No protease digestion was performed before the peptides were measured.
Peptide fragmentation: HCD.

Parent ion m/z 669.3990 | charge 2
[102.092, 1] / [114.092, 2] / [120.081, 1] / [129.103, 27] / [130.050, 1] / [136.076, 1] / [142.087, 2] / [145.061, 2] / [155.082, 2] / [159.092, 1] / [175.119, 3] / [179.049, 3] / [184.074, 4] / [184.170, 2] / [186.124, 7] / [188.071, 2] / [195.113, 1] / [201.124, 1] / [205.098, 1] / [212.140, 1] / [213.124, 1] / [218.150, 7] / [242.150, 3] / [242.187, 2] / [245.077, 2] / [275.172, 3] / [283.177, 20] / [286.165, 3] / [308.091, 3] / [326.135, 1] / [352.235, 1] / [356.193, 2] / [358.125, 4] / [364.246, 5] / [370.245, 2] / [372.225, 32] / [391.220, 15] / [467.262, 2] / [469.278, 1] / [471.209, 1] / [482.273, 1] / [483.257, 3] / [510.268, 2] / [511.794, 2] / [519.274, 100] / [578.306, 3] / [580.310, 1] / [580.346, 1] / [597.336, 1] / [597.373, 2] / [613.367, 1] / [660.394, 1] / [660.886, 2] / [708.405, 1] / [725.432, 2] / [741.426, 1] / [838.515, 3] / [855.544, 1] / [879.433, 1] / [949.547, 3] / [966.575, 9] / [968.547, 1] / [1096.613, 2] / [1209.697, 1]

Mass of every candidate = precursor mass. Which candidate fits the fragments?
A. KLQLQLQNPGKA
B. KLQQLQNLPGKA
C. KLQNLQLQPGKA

KLQNLQLQPGKA, choice C. Matched ions (b and y): 9 for A, 9 for B and 14 for C.

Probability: 99%
Annotated peaks: 201.124 [y2-NH3] | 218.150 [y2] | 242.187 [b2] | 275.172 [y3] | 283.177 [int PGK] | 352.235 [b3-H2O] | 356.193 [int LQN] | 370.245 [b3] | 372.225 [y4] | 467.262 [b4-NH3] | 469.278 [int LQNL] | 483.257 [y5-NH3] | 580.346 [b5-NH3] | 597.373 [b5] | 613.367 [y6] | 660.394 [p-H2O++] | 660.886 [p-NH3++] | 708.405 [b6-NH3] | 725.432 [b6] | 741.426 [y7] | 838.515 [b7] | 949.547 [b8-NH3] | 966.575 [b8] | 968.547 [y9] | 1096.613 [y10] | 1209.697 [y11]